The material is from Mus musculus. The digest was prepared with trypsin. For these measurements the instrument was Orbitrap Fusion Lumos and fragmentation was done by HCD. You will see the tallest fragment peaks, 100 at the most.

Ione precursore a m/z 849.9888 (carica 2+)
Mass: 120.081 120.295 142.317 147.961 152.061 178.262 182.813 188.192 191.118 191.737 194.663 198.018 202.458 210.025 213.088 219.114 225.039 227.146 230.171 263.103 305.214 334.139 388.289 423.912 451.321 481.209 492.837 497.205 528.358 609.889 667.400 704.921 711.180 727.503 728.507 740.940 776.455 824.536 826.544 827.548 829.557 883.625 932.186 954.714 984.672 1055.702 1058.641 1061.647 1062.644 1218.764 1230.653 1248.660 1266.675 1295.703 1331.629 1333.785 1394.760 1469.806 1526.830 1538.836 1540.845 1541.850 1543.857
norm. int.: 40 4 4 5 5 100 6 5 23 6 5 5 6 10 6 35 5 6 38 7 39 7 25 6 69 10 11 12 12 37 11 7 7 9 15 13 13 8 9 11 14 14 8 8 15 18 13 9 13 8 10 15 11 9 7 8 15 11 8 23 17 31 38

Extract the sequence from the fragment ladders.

A neutral mass of 1697.963 Da follows from the precursor at m/z 849.9888 with charge 2+.

Beginning at water plus a proton (19.018), read the y ions from the C-terminus:
y1 451.321: +432.303 = K(+304.21)
y2 883.625: +432.304 = K(+304.21)
y3 984.672: +101.047 = T
y4 1055.702: +71.030 = A
y5 1218.764: +163.062 = Y
y6 1333.785: +115.021 = D
From the last y ion up to MH+: 365.19 = residues not identified by this step

b fragments, read from the N-terminus, starting with one proton (1.007):
b2 219.114: +218.107 = tentatively A + F, order unknown
b4 481.209: +262.095 = tentatively D + F, or M + M, order unknown
b ion 1248.660: +767.451 = residues not identified by this step
Remaining mass between the last b ion and MH+ - H2O: 432.30 = K(+304.21)

The complement of y 1333.785 lies 147.08 from b 219.114: F

Sequence with mass gaps: {218.107}FDYATK[TMTpro]K[TMTpro].

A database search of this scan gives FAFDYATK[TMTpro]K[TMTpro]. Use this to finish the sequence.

Gap 218.107 -> FA (218.106)
Total: 1697.964 Da calculated, 1697.963 Da from the precursor.

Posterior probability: 99%
Annotation: {"y1 +K[TMTpro]": 451.321, "y2 +K[TMTpro]": 883.625, "y3 +T": 984.672, "y4 +A": 1055.702, "y4^2": 528.358, "y5 +Y": 1218.764, "y5^2": 609.889, "y6 +D": 1333.785, "y6^2": 667.400, "y7^2 +F": 740.940, "y8^2 +A": 776.455, "b2 +FA": 219.114, "b4 +FD": 481.209, "b8": 1248.660, "b8-18": 1230.653, "a2": 191.118, "internal-AFD": 334.139, "internal-AFDY": 497.205, "imm(F)": 120.081, "whole tag": 305.214}